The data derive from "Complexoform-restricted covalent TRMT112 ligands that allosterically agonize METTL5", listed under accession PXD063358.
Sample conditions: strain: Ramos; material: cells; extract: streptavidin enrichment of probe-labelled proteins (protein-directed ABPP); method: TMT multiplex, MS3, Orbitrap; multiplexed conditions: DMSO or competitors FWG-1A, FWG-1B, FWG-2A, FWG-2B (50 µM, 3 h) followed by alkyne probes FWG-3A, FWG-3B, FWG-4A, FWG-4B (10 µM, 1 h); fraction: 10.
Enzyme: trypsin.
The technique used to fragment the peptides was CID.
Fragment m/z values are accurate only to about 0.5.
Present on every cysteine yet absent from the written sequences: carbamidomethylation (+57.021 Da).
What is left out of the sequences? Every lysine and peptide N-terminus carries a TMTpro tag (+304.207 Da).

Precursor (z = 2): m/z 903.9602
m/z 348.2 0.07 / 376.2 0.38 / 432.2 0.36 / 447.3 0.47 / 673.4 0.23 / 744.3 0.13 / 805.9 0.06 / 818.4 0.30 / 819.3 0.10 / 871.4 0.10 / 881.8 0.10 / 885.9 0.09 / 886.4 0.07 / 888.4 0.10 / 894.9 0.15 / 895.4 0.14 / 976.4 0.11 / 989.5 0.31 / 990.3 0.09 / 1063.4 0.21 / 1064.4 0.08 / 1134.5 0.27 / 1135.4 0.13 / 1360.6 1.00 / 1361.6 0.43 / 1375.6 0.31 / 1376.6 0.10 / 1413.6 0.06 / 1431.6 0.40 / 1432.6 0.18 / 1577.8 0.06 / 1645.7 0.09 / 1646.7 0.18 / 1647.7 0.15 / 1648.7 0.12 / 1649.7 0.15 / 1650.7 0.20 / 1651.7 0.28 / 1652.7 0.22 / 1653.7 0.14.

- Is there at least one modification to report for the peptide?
  No, there is none to report.

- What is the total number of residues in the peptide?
  Residues: 16.

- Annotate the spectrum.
  y4 432.2
y8 818.4
y10 +GT 976.4
y11 +S 1063.4
y12 +A 1134.5
y14 +PE 1360.6
y15 +A 1431.6
b1 +A 376.2
b2 +A 447.3
b4 +PE 673.4
b5 +A 744.3
b7 +SG 888.4
b8 +T 989.5
b12 1375.6
y15-H2O 1413.6
b7-NH3 871.4
a1 348.2
parent-H2O++ 894.9
y8 13C 819.3
b8 13C 990.3
y11 13C 1064.4
y12 13C 1135.4
y14 13C 1361.6
b12 13C 1376.6
y15 13C 1432.6

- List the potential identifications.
  AAPEASGTPSSDAVSR - very high, 99%

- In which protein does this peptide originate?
  Coronin-1A (CORO1A, P31146), residues 417 to 432.

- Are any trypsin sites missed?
  No.

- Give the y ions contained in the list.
  y4, y8, y10, y11, y12, y14 and y15.

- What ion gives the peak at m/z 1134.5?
  Identity of m/z 1134.5: y12 - the last 12 residues (ASGTPSSDAVSR), charge 1+.